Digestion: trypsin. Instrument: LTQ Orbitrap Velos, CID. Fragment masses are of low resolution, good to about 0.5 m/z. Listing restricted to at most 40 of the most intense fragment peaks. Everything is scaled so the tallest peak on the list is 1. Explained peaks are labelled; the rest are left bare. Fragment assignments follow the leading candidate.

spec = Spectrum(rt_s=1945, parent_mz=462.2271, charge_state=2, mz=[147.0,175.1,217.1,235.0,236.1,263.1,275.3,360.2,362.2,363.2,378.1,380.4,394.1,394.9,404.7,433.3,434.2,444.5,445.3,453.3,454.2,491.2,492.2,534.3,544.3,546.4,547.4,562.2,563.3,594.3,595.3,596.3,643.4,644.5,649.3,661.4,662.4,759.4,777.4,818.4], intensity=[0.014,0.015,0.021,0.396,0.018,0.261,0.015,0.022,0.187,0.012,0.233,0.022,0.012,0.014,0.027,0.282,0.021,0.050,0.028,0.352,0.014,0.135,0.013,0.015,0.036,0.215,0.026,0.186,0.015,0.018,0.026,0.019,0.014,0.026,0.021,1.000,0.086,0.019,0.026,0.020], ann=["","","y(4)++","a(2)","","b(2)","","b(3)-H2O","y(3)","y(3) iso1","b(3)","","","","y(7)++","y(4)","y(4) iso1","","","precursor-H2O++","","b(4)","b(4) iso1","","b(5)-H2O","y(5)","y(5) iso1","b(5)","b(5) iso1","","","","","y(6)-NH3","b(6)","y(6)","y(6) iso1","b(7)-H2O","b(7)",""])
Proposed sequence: DFDLASQK
Chance of being right: 99%
Mods: none
Calculated monoisotopic mass: 922.4396 Da
Precursor mass error: +0.0 ppm
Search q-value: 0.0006
Precursor neutral mass: 922.440 Da
Stretches of unproven order: none